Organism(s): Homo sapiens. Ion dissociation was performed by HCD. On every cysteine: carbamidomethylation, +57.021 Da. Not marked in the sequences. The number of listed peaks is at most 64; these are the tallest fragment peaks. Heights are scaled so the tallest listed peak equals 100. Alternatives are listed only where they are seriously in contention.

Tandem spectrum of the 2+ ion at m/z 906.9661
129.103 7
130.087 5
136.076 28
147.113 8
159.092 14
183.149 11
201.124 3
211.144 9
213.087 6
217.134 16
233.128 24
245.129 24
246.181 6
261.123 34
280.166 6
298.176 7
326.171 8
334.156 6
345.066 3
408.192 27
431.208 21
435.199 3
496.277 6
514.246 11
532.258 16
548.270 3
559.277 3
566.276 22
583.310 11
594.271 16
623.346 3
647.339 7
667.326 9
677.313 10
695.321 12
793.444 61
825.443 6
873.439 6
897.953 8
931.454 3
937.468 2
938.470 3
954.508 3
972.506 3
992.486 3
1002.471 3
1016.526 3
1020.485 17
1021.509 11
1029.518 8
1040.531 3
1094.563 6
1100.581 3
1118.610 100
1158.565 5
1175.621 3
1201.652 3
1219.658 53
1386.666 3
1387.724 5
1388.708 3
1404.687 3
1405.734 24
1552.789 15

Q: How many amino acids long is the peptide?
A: The peptide has 15 residues.

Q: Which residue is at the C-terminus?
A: Lysine, symbol K.

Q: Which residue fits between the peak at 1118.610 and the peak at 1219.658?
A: It works out to 101.048, which fits threonine (T) (residue mass 101.048).

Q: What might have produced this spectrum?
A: YPFWTPDIPLSSYVK 0.99

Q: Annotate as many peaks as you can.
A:
- y1, 147.113
- y2, 246.181
- y4, 496.277
- y5, 583.310
- y7, 793.444
- y10, 1118.610
- y11, 1219.658
- y12, 1405.734
- b2, 261.123
- b3, 408.192
- b4, 594.271
- b5, 695.321
- b8, 1020.485
- b12, 1404.687
- y1-H2O, 129.103
- y1-NH3, 130.087
- y11-H2O, 1201.652
- y12-H2O, 1387.724
- y12-NH3, 1388.708
- b5-H2O, 677.313
- b8-H2O, 1002.471
- b12-H2O, 1386.666
- a2, 233.128
- a4, 566.276
- a5, 667.326
- a8, 992.486
- precursor-H2O(2+), 897.953
- internal IP-CO, 183.149
- internal LS, 201.124
- internal IP, 211.144
- internal PD, 213.087
- internal PF-CO, 217.134
- internal PF, 245.129
- internal PLS-H2O, 280.166
- internal PLS, 298.176
- internal PDI, 326.171
- internal FW, 334.156
- internal PFW, 431.208
- internal PFWT, 532.258
- internal PLSSY, 548.270
- internal PLSSYV, 647.339
- Y immonium, 136.076
- W immonium, 159.092